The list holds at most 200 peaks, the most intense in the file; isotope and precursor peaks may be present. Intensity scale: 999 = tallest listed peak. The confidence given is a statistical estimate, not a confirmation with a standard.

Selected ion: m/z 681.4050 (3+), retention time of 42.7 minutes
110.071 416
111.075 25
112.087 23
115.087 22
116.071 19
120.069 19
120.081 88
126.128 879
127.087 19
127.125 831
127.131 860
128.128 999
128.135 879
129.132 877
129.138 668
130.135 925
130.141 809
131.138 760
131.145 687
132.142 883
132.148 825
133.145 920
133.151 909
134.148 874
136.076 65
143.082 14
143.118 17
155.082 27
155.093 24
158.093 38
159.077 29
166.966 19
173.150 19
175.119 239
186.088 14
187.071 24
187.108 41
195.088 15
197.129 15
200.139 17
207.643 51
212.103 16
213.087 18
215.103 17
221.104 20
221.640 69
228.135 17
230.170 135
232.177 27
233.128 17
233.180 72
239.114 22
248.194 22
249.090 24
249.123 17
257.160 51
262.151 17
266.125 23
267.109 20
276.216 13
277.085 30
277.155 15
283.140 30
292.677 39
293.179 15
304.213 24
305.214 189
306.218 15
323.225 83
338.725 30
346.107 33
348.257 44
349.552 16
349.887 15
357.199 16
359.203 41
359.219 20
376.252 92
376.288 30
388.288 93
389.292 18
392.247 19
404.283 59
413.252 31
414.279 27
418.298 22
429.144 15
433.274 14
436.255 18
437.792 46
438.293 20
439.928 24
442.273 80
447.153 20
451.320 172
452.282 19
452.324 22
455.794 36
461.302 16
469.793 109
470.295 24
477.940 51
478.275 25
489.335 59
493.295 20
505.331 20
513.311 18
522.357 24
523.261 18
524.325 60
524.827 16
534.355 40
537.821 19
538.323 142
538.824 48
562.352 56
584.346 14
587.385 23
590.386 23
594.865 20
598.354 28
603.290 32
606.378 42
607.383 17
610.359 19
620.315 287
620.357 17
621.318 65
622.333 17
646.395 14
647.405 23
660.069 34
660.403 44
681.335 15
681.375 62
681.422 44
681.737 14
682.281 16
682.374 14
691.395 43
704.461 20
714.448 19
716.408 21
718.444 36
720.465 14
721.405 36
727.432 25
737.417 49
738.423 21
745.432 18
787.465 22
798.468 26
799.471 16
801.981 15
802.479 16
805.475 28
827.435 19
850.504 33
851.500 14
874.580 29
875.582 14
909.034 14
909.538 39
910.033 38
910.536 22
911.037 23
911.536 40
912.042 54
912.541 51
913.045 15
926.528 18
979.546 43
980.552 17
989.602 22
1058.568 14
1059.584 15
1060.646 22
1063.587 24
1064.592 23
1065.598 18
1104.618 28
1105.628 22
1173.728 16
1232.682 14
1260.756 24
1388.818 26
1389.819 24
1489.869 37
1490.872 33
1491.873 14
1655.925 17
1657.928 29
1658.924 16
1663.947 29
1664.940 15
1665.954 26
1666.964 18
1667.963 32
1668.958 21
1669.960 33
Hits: {"[+304.2071]-AITGASLADIM[+15.9949]AK[+304.2071]R": 0.99}
Precursor mass error: +4.0 ppm | Backbone bonds with an ion: 11 of 13 | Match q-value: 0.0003 | Organism: Homo sapiens | Neutral mass: 2041.193 Da | Order not fixed by the main ion series: L7-A8, M11-A12
Labelled peaks: 112.09 -> imm R-NH3; 126.13 -> reporter ion; 127.13 -> reporter ion; 127.13 -> reporter ion; 128.13 -> reporter ion; 128.14 -> reporter ion; 129.13 -> reporter ion; 129.14 -> reporter ion; 130.14 -> reporter ion; 130.14 -> reporter ion; 131.14 -> reporter ion; 131.15 -> reporter ion; 132.14 -> reporter ion; 132.15 -> reporter ion; 133.15 -> reporter ion; 133.15 -> reporter ion; 134.15 -> reporter ion; 158.09 -> y1-NH3; 175.12 -> y1; 304.21 -> y2++; 305.21 -> tag ion; 306.22 -> tag ion 13C; 348.26 -> a1; 376.25 -> b1; 413.25 -> y4++; 437.79 -> y5-CH4SO++; 438.29 -> y5-CH4SO++ 13C; 469.79 -> y5++; 470.30 -> y5++ 13C; 489.34 -> b2; 590.39 -> b3; 610.36 -> y8-H2O++; 647.41 -> b4; 660.07 -> precursor-CH4SO+++; 660.40 -> precursor-CH4SO+++ 13C; 718.44 -> b5; 787.47 -> b6-H2O; 805.48 -> b6; 874.58 -> y5-CH4SO; 875.58 -> y5-CH4SO 13C; 989.60 -> b8; 1060.65 -> y7-CH4SO; 1104.62 -> b9; 1105.63 -> b9 13C; 1173.73 -> y8-CH4SO; 1260.76 -> y9-CH4SO; 1388.82 -> y11-CH4SO; 1389.82 -> y11-CH4SO 13C; 1489.87 -> y12-CH4SO; 1490.87 -> y12-CH4SO 13C; 1491.87 -> y12-CH4SO 13C2

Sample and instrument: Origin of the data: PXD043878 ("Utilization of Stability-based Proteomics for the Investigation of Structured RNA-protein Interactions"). The biological source of the sample is Homo sapiens. Recorded for this sample: strain: LNCaP; material: nuclear lysate. Proteins were cut into peptides with trypsin. Instrument: Orbitrap Exploris 480; fragmentation: HCD.